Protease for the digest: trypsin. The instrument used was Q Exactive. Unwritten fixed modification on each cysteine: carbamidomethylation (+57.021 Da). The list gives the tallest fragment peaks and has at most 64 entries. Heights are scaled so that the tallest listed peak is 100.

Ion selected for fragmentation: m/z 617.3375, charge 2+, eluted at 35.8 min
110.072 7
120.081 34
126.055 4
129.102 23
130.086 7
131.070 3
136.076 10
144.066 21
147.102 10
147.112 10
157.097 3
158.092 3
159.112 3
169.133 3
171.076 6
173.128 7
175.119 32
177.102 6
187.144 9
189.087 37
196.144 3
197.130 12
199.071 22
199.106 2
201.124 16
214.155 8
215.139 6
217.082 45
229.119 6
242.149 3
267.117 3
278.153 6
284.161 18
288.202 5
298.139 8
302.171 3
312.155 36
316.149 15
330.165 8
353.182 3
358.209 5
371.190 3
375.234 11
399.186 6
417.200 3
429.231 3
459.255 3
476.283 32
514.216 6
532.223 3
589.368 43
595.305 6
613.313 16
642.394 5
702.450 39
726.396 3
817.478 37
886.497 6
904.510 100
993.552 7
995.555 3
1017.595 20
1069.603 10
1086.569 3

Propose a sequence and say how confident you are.
DTISDIITSIR
P(correct): 99%

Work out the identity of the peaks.
175.12 is y1, 288.20 is y2, 375.23 is y3, 476.28 is y4, 589.37 is y5, 702.45 is y6, 817.48 is y7, 904.51 is y8, 1017.60 is y9, 217.08 is b2, 330.17 is b3, 417.20 is b4, 532.22 is b5, 158.09 is y1-NH3, 358.21 is y3-NH3, 459.26 is y4-NH3, 886.50 is y8-H2O, 199.07 is b2-H2O, 312.16 is b3-H2O, 399.19 is b4-H2O, 514.22 is b5-H2O, 189.09 is a2, 302.17 is a3, 173.13 is int. IS-CO, 187.14 is int. TI-CO, 197.13 is int. TI-H2O, 201.12 is int. IS, 215.14 is int. TI, 229.12 is int. DI, 298.14 is int. ISD-H2O, 316.15 is int. ISD, 429.23 is int. ISDI

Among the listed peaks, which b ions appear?
b2, b3, b4 and b5.

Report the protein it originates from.
Small ribosomal subunit protein uS8c (rps8, A0A0G2QXZ7), residues 4 to 14.